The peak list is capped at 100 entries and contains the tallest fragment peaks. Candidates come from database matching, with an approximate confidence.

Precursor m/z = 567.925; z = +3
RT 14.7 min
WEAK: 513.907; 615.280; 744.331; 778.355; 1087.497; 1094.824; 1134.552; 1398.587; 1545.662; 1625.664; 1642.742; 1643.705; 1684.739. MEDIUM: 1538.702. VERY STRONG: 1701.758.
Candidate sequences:
1. RFYGRDYEYNRY (prob. 0.90)
Modifications: none
Calculated mass: 1700.7696 Da
Bond coverage: 4 of 11
Source protein: Heterogeneous nuclear ribonucleoprotein U-like protein 2 (HNRNPUL2, Q1KMD3)
Taxon: Homo sapiens
Neutral mass: 1700.753 Da
Stretches of unproven order: Y3-Y7, Y9-Y12
Peak labels: y4 615.280; y5 744.331; y10 1398.587; y11 1545.662; b8 1087.497; b6-NH3 778.355; parent 1701.758

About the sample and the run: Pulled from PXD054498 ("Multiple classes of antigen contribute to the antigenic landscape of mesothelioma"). The sample comes from Homo sapiens. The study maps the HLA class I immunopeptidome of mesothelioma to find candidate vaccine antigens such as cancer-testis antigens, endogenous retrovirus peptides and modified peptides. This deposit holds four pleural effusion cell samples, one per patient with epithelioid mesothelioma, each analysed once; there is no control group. Sample details: material: pleural effusion cells; clinical group: epithelioid malignant pleural mesothelioma; extract: HLA class I peptides (W6/32 immunoprecipitation). The samples were not digested with a protease. The measurements were made on Bruker Daltonics timsTOF series.